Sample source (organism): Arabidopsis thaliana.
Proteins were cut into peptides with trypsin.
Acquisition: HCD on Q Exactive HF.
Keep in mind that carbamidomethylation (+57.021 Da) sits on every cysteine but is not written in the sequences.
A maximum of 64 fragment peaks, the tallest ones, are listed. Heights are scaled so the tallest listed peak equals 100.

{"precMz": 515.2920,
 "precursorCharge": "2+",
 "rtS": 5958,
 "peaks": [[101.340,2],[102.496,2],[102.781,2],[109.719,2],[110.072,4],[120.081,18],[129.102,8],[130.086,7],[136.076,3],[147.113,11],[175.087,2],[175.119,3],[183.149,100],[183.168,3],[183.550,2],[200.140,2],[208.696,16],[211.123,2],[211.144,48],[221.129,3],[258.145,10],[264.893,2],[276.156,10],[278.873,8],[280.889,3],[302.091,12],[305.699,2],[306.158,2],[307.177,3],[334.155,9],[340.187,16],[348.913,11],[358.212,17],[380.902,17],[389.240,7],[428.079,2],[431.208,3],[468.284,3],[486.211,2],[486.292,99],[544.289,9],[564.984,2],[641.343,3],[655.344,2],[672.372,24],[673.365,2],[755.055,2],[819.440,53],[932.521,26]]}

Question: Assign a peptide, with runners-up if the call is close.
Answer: PLFWPLEK (near certain, 99%)

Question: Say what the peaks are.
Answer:
ion	m/z
a2	183.149
y4	486.292
y6	819.440
b2	211.144
y7	932.521
y5	672.372
imm. F	120.081
b3	358.212
internal-PLE	340.187
y1	147.113
y2-H2O	258.145
y2	276.156
internal-FW	334.155
b4	544.289
y1-H2O	129.102
y1-NH3	130.086
y3	389.240
y4-H2O	468.284
b5	641.343
internal-FWP	431.208
y5-NH3	655.344
internal-FW-CO	306.158

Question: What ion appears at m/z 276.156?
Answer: The peak at m/z 276.156 comes from y2, that is, the last 2 residues (EK), charge 1+.

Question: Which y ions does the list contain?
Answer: y1, y2, y3, y4, y5, y6 and y7.